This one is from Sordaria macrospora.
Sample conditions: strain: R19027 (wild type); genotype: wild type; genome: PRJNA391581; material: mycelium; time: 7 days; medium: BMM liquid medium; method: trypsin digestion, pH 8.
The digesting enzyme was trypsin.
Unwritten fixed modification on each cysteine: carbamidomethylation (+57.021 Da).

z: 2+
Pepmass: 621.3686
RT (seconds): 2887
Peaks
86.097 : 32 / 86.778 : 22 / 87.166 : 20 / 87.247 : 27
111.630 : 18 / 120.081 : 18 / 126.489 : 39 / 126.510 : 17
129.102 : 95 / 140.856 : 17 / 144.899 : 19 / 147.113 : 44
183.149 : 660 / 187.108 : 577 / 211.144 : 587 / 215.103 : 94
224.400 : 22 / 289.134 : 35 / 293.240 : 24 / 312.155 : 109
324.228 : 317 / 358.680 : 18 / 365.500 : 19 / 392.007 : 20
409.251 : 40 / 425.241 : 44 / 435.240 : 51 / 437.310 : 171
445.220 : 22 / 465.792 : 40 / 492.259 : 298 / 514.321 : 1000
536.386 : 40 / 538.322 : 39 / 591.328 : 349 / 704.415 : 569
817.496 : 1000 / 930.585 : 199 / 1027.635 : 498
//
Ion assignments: 147.113 = y1 +K | 435.240 = y3 +CK | 492.259 = y4 +G | 591.328 = y5 +V | 704.415 = y6 +L | 817.496 = y7 +I | 409.251 = y7²⁺ | 930.585 = y8 +I | 465.792 = y8²⁺ | 1027.635 = y9 +P | 514.321 = y9²⁺ | 215.103 = b2 +DV | 312.155 = b3 +P | 425.241 = b4 +I | 538.322 = b5 +I | 129.102 = y1-H2O | 187.108 = a2 | 183.149 = internal PI-CO | 211.144 = internal PI | 289.134 = internal CK | 324.228 = internal PII | 437.310 = internal PIIL | 445.220 = internal VGCK | 86.097 = imm L/I
Top candidate: DVPIILVGCKK, 0.99
PTMs: only the fixed ones
Error: +1.1 ppm
Intensity explained: 95%
Bond coverage: 8 of 10
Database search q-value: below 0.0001
Source protein: RHO1 protein (SMACR_06239, A0A8S8ZPP4)
Residues: 110-120
Species: Sordaria macrospora